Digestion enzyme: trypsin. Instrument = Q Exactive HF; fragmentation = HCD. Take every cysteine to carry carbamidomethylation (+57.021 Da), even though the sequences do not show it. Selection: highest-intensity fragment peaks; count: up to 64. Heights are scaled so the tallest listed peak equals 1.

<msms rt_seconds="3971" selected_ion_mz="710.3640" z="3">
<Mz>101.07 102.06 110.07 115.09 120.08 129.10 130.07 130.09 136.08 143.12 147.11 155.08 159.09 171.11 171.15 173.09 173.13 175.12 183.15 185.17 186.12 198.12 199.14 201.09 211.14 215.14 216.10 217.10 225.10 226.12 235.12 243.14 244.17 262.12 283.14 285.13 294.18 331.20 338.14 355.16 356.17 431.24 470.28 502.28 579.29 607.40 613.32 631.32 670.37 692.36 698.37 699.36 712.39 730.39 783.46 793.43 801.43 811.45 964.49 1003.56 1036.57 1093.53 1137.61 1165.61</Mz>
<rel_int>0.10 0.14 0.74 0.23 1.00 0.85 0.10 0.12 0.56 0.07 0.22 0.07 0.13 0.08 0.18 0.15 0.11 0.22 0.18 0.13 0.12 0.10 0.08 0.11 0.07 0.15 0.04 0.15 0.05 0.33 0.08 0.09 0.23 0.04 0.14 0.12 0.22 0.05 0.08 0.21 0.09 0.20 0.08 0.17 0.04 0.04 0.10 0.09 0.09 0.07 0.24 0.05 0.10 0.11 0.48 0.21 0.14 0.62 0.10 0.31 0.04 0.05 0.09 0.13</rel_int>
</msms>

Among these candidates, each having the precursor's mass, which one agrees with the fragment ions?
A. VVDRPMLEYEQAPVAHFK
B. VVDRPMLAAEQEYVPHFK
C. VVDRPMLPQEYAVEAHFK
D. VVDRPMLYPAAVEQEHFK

C, i.e. VVDRPMLPQEYAVEAHFK. b and y ions matched to peaks: 8 for A, 7 for B, 15 for C and 7 for D.

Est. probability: 99%
Fragment annotation:
101.07: imm. Q
102.06: imm. E
110.07: imm. H
120.08: imm. F
129.10: y1-H2O
130.09: y1-NH3
136.08: imm. Y
143.12: AV-CO internal
147.11: y1
171.11: AV internal
171.15: a2
173.09: EA-CO internal
183.15: LP-CO internal
198.12: PQ-CO internal
199.14: b2
201.09: EA internal
211.14: LP internal
226.12: PQ internal
285.13: HF internal
294.18: y2
355.16: PQE internal
356.17: AHF internal
431.24: y3
470.28: b4
502.28: y4
631.32: y5
670.37: a6
698.37: b6
712.39: y6-H2O
730.39: y6
783.46: a7
801.43: y7
811.45: b7
964.49: y8
1036.57: b9
1093.53: y9
1137.61: a10
1165.61: b10